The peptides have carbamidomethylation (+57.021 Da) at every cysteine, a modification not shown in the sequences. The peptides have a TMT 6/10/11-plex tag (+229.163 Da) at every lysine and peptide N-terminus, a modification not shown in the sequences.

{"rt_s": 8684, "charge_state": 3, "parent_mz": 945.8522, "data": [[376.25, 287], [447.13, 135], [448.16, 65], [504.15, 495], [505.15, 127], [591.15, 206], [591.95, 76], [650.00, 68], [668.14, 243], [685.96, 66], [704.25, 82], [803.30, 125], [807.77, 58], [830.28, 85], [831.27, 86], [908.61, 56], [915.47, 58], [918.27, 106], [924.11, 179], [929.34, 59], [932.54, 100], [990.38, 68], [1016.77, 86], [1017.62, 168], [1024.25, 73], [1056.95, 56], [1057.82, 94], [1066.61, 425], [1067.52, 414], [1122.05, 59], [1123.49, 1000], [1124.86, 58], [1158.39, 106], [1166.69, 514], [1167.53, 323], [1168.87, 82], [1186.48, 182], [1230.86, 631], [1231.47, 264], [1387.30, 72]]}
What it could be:
- ESGDVLLSGADIFAELGEVISGAK, 0.90
Monoisotopic mass: 2834.5319 Da
Matched intensity: 66%
Backbone bonds with an ion: 11 of 23
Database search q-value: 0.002
From protein: Ketimine reductase mu-crystallin (Crym, O54983)
Measured neutral mass: 2834.535 Da
Residues the ladder does not order: E1-L6, L7-A10, D11-A14, E15-L16
Labelled peaks: 1123.49 is b20^2 | 1230.86 is b23^2 | 1166.69 is b21^2 | 504.15 is y3 | 1066.61 is b19^2 | 376.25 is y1 | 1231.47 is y10 | 591.15 is y4 | 924.11 is b16^2 | 447.13 is y2 | 505.15 is y3 isotope | 803.30 is y6 | 1158.39 is b10 | 932.54 is y7 | 1057.82 is b19-H2O^2 or b19-NH3^2 | 1016.77 is b18^2 | 830.28 is b6 | 704.25 is y5

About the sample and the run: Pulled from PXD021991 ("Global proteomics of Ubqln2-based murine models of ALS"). Species in the dataset: Homo sapiens and Mus musculus. The sample: material: hippocampus; tmt channels: Ubqln2 knockout and wild type littermates mixed; method: TMT10-plex SPS-MS3, Orbitrap Fusion; fraction: 10. Digestion protease: trypsin. Which fragmentation method? CID. MS2 resolution: low (0.5 m/z tolerance).